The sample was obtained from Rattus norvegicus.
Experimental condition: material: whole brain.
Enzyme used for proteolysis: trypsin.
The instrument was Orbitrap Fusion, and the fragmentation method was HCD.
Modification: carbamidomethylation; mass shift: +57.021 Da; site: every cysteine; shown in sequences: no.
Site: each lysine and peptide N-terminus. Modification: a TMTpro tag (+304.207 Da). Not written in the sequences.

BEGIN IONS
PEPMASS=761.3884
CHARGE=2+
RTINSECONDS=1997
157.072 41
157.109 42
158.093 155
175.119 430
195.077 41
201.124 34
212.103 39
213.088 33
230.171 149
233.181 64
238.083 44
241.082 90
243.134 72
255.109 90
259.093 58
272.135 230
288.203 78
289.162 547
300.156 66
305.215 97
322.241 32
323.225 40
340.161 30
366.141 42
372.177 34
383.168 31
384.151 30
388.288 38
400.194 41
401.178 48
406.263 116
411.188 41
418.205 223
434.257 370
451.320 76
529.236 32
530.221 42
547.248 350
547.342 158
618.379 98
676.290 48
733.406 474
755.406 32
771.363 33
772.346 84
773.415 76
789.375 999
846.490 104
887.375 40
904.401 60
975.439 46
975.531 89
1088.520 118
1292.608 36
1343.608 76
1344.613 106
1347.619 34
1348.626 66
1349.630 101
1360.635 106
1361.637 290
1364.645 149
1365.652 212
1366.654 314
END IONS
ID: ELADLEEENR [high, 99%]
Modified residues: only the fixed ones
Formula: C57[13C]7H105N15[15N]2O25
Theoretical neutral mass: 1520.7643 Da
Error: -1.4 ppm
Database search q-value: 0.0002
Protein: Sperm antigen with calponin homology and coiled-coil domains 1 (Specc1, A0A0G2K5D7)
Location: 238-247
Residues the ladder does not order: none
Peak identities: y1 = 175.12; y2 = 289.16; y3 = 418.21; y4 = 547.25; y5 = 676.29; y6 = 789.38; y7 = 904.40; y8 = 975.44; y9 = 1088.52; b1 = 434.26; b2 = 547.34; b3 = 618.38; b4 = 733.41; b5 = 846.49; b6 = 975.53; y1-H2O = 157.11; y1-NH3 = 158.09; y2-NH3 = 272.14; y3-H2O = 400.19; y3-NH3 = 401.18; y4-H2O = 529.24; y4-NH3 = 530.22; y6-H2O = 771.36; y6-NH3 = 772.35; y7-NH3 = 887.38; a1 = 406.26; EE-H2O internal = 241.08; LE internal = 243.13; EE internal = 259.09; LAD internal = 300.16; LEE internal = 372.18; intact tag = 305.22